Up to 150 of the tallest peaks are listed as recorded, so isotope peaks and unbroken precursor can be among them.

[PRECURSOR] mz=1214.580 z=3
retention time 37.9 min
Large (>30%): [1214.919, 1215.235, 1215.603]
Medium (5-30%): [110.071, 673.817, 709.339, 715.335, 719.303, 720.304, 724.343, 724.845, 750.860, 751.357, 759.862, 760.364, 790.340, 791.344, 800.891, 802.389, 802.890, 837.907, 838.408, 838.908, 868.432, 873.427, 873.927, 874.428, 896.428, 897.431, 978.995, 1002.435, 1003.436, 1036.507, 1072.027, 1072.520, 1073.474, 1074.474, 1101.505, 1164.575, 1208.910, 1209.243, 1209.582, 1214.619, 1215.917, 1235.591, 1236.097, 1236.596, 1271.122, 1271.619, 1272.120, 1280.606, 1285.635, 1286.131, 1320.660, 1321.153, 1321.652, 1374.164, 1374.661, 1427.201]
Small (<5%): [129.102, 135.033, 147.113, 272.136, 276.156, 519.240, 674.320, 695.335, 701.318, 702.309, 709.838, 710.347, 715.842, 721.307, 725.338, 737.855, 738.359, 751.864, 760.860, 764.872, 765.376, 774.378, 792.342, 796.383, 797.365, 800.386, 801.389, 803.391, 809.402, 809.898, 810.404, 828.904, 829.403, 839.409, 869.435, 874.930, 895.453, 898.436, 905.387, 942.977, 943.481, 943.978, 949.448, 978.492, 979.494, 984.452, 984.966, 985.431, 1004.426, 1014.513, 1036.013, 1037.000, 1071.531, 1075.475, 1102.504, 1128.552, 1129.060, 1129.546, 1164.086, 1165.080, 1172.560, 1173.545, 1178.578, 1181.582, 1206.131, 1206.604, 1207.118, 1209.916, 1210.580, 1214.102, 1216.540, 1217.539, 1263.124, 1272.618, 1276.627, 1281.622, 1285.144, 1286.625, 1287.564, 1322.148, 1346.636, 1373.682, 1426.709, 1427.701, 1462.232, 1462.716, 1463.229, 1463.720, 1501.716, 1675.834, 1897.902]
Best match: RDGYGTFVPC(+71.04)LHTVGAPLADGQVDVPWPCNEEK
Conf.: fair, 70%
Not ruled out: n/a
Precursor neutral mass: 3640.718 Da
Fragment matches: 110.071 (imm H); 129.102 (y1-H2O); 147.113 (y1); 272.136 (b2); 276.156 (y2); 519.240 (y4); 709.339 (b12++); 709.838 (b12++ isotope); 719.303 (y6); 720.304 (y6 isotope); 721.307 (y6 2nd isotope); 750.860 (b13-H2O++); 751.357 (b13-H2O++ isotope); 751.864 (b13-H2O++ 2nd isotope); 759.862 (b13++); 760.364 (b13++ isotope); 760.860 (b13++ 2nd isotope); 797.365 (b7); 800.386 (b14-H2O++); 800.891 (b14-NH3++); 801.389 (b14-NH3++ isotope); 809.402 (b14++); 809.898 (b14++ isotope); 810.404 (b14++ 2nd isotope); 828.904 (b15-H2O++); 829.403 (b15-NH3++); 837.907 (b15++); 838.408 (b15++ isotope); 838.908 (b15++ 2nd isotope); 839.409 (b15++ 3rd isotope); 868.432 (a8); 869.435 (a8 isotope); 873.427 (b16++); 873.927 (b16++ isotope); 874.428 (b16++ 2nd isotope); 874.930 (b16++ 3rd isotope); 896.428 (b8); 897.431 (b8 isotope); 898.436 (b8 2nd isotope); 905.387 (y7); 978.492 (b18++); 978.995 (b18++ isotope); 979.494 (b18++ 2nd isotope); 984.452 (y18++); 1002.435 (y8); 1003.436 (y8 isotope); 1071.531 (b20++); 1072.027 (b20++ isotope); 1072.520 (b20++ 2nd isotope); 1101.505 (y9); 1102.504 (y9 isotope); 1164.086 (b22++); 1172.560 (y22-H2O++); 1181.582 (y22++); 1208.910 (prec-NH3+++); 1209.243 (prec-NH3+++ isotope); 1209.582 (prec-NH3+++ 2nd isotope); 1209.916 (prec-NH3+++ 3rd isotope); 1216.540 (y10); 1217.539 (y10 isotope); 1271.122 (b24++); 1271.619 (b24++ isotope); 1272.120 (b24++ 2nd isotope); 1272.618 (b24++ 3rd isotope); 1280.606 (b11); 1320.660 (b25++); 1321.153 (b25++ isotope); 1321.652 (b25++ 2nd isotope); 1322.148 (b25++ 3rd isotope); 1373.682 (y25++); 1462.232 (b27++); 1501.716 (b13-NH3)

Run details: The sample originates from Akkermansia muciniphila ATCC BAA-835. Conditions of this sample: strain: MucT (ATCC BAA-835); material: cells; medium: basal medium; treatment: vehicle control; time: 21 h. For digestion, trypsin was used. Spectra from Orbitrap Exploris 480, fragmentation method HCD.